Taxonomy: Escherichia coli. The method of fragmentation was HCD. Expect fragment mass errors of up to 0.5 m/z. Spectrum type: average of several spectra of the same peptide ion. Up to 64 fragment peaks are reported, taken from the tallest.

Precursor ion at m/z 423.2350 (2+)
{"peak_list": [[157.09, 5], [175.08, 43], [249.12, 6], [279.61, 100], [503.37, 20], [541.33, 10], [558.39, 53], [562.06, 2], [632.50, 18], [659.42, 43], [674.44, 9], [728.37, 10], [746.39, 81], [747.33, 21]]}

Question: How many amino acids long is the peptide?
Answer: 7 residues long.

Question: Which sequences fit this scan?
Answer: VSTHVFR (99%)

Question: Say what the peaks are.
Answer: 175.08 y1; 558.39 y4; 279.61 y4²⁺; 659.42 y5; 746.39 y6; 157.09 y1-H2O; 541.33 y4-NH3; 728.37 y6-H2O; 747.33 y6+i

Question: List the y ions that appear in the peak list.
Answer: y1, y4, y5 and y6.